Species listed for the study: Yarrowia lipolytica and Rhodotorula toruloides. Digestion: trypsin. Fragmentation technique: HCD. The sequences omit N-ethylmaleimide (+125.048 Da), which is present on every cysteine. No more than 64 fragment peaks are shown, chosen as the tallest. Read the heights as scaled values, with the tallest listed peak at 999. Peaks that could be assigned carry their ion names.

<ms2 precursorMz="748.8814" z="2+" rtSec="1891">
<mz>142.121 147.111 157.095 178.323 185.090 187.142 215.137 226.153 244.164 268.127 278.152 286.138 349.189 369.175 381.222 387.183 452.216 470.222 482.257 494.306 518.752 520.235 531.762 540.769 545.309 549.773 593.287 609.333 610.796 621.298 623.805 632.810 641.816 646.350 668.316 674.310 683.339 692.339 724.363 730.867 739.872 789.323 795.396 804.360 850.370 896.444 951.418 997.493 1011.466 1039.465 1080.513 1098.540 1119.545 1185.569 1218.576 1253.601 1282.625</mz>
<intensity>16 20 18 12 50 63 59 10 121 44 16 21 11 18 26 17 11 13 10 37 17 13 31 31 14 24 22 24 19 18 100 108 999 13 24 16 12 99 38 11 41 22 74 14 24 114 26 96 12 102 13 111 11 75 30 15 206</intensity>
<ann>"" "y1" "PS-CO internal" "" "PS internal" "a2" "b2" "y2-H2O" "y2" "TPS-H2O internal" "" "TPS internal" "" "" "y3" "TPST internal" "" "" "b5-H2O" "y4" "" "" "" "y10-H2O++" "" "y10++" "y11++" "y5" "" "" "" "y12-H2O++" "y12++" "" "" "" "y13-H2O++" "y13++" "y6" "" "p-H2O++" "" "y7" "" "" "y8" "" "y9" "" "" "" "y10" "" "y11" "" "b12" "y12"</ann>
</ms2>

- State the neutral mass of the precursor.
  1495.748 Da, calculated as (m/z − 1.00728) × 2.

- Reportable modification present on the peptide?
  No, none to report.

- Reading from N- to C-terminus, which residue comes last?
  Lysine, written K.

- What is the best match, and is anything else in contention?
  ITPSTTTADDLHPK, probability 0.99

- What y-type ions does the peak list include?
  y1, y2, y3, y4, y5, y6, y7, y8, y9, y10, y11, y12 and y13.

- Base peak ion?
  mz=641.816; ion=y12++; description=the last 12 residues (PSTTTADDLHPK), charge 2+